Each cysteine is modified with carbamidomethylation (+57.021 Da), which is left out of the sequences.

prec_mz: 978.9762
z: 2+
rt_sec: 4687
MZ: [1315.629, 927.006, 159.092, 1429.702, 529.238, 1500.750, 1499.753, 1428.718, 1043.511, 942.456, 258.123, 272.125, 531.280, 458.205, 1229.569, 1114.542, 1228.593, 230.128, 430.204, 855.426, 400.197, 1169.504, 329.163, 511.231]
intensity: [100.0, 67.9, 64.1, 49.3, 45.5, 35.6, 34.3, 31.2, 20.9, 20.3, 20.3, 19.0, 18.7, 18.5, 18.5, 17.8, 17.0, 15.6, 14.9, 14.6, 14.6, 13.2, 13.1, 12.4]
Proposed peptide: EAAWAISNATSGGTHDQIK
ID confidence: near certain, 99%
Mods: none; Monoisotopic mass: 1955.9337 Da; Error: +2.1 ppm; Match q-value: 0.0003; Order taken from the database: E1-A3, G12-K19
Fragment annotation: W immonium = 159.092 | int AW-CO = 230.128 | int AW = 258.123 | b3+ = 272.125 | int AAW = 329.163 | int AAWA = 400.197 | b4+ = 458.205 | b5-H2O+ = 511.231 | b5+ = 529.238 | y8+ = 855.426 | y9+ = 942.456 | y10+ = 1043.511 | y11+ = 1114.542 | y12+ = 1228.593 | y13+ = 1315.629 | y14+ = 1428.718 | y15+ = 1499.753 | y15+ isotope = 1500.750

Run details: Protease for the digest: trypsin. For these measurements the instrument was Q Exactive.